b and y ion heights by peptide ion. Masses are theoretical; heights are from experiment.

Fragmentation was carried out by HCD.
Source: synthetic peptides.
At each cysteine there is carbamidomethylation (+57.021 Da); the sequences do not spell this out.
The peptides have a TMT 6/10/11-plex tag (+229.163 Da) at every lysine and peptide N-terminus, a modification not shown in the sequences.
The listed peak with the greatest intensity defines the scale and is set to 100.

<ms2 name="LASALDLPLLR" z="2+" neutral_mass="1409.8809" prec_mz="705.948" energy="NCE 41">
<productMz>175.119 288.203 343.254 401.287 414.291 498.340 501.323 572.361 611.424 685.445 726.451 800.472 839.535 910.572 913.556 997.604 1010.608 1068.641 1123.692 1236.776</productMz>
<y>40 5 28 1 18 19 15 21 100 9 4 80 2 4 23 8 3 16 3 3</y>
<annotation>"y1" "y2" "b1" "y3" "b2" "y4" "b3" "b4" "y5" "b5" "y6" "b6" "y7" "y8" "b7" "y9" "b8" "y10" "b9" "b10"</annotation>
</ms2>

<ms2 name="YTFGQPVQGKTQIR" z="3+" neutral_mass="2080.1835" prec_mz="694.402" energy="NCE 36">
<productMz>175.119 288.203 393.234 416.262 466.298 494.281 517.309 530.327 628.388 641.350 692.417 698.371 720.928 782.948 794.462 826.430 833.472 844.986 897.501 931.589 954.043 1022.551 1059.647 1158.716 1255.768 1383.827 1440.848 1587.917</productMz>
<y>39 4 30 4 10 25 6 11 58 33 6 34 18 9 23 100 6 42 18 26 26 10 31 10 55 3 6 2</y>
<annotation>"y1" "y2" "b1" "y3" "y6++" "b2" "y4" "y7++" "y9++" "b3" "y10++" "b4" "y11++" "b10++" "y12++" "b5" "b11++" "y13++" "b12++" "y6" "b13++" "b7" "y7" "y8" "y9" "y10" "y11" "y12"</annotation>
</ms2>

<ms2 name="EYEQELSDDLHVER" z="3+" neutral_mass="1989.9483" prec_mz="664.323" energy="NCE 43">
<productMz>175.119 270.648 304.162 327.190 359.213 384.704 403.230 442.217 485.733 522.276 540.289 651.319 653.373 768.400 779.377 883.427 908.420 970.459 1021.504 1083.543 1212.585 1223.563 1338.590</productMz>
<y>48 26 22 4 77 2 39 1 2 84 33 100 47 21 55 11 34 26 2 7 2 1 3</y>
<annotation>"y1" "y4++" "y2" "y5++" "b1" "y6++" "y3" "y7++" "y8++" "b2" "y4" "b3" "y5" "y6" "b4" "y7" "b5" "y8" "b6" "y9" "y10" "b8" "b9"</annotation>
</ms2>

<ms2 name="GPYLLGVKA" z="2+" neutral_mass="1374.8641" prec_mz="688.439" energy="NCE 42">
<productMz>287.192 384.244 447.313 546.381 547.308 603.403 643.915 660.392 716.487 773.476 829.571 830.497 929.566 992.634 1089.687</productMz>
<y>79 10 70 21 81 97 12 100 54 49 20 49 25 6 12</y>
<annotation>"b1" "b2" "y2" "y3" "b3" "y4" "b8++" "b4" "y5" "b5" "y6" "b6" "b7" "y7" "y8"</annotation>
</ms2>

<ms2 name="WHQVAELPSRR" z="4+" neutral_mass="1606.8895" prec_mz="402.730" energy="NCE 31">
<productMz>175.119 258.156 277.158 314.698 331.220 341.187 379.219 390.721 398.223 414.738 416.250 418.252 426.240 464.272 490.761 515.305 528.301 547.303 553.308 596.831 628.389 681.367 757.432 828.469</productMz>
<y>44 26 20 60 2 59 17 11 10 100 32 4 10 84 8 23 38 2 78 3 6 8 3 5</y>
<annotation>"y1" "y4++" "b2++" "y5++" "y2" "b3++" "y6++" "b4++" "y10+++" "y7++" "b1" "y3" "b5++" "y8++" "b6++" "y4" "y9++" "b7++" "b2" "y10++" "y5" "b3" "y6" "y7"</annotation>
</ms2>

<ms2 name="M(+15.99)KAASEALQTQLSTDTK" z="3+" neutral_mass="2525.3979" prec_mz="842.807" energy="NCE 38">
<productMz>367.735 376.276 377.206 403.254 438.772 477.323 482.289 546.810 582.328 592.350 638.870 693.398 702.900 753.424 780.430 782.425 805.501 817.453 873.995 876.538 893.514 1021.573 1092.612 1122.620 1163.649 1250.679 1276.734 1363.763 1404.792 1434.800</productMz>
<y>1 29 2 2 4 100 5 36 62 32 36 35 35 12 85 4 2 9 1 3 36 10 3 15 4 5 4 1 1 1</y>
<annotation>"b2++" "y1" "b1" "b3++" "b4++" "y2" "b5++" "b6++" "b7++" "y3" "b8++" "y4" "b9++" "b10++" "y5" "y12++" "b3" "b11++" "b12++" "b4" "y6" "y7" "b6" "y8" "b7" "y9" "b8" "y10" "b9" "y11"</annotation>
</ms2>

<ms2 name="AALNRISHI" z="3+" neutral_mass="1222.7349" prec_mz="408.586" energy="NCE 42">
<productMz>132.102 269.161 301.207 356.193 372.244 378.240 434.782 478.298 485.328 546.827 599.371 625.378 755.473 852.505 923.542 955.589</productMz>
<y>21 13 50 8 94 100 10 18 43 1 24 1 4 2 2 2</y>
<annotation>"y1" "y2" "b1" "y3" "b2" "b5++" "b6++" "b7++" "b3" "b8++" "b4" "y5" "b5" "y7" "y8" "b7"</annotation>
</ms2>